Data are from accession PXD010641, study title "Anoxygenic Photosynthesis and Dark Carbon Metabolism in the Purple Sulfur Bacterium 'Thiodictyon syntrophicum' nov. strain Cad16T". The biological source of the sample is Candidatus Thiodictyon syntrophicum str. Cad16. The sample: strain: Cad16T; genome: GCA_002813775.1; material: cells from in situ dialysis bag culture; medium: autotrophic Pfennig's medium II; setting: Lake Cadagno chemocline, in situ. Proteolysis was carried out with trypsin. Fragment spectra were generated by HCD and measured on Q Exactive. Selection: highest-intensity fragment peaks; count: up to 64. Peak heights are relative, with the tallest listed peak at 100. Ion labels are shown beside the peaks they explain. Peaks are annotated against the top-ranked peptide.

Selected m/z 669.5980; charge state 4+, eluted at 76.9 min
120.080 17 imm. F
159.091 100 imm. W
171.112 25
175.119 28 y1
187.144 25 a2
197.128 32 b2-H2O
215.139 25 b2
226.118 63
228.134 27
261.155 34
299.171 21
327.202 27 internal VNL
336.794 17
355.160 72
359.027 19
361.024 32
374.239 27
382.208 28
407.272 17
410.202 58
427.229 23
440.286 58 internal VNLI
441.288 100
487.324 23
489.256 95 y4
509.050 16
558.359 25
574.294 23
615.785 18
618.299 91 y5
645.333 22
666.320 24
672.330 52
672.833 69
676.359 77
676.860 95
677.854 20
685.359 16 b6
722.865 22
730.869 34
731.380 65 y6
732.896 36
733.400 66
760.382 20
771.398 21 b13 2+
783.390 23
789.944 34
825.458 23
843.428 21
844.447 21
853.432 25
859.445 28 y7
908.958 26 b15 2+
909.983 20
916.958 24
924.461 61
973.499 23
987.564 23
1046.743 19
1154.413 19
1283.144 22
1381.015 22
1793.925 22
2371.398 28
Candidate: LTEQVNLILHHQDFQQLEGAWR
Est. probability: 0.90
Modifications: none
Elemental formula: C120H183N35O35
Backbone bonds with an ion: 8 of 21
Protein: EvpB family type VI secretion protein (THSYN_32550, A0A2K8UJH5)
Protein positions: 80-101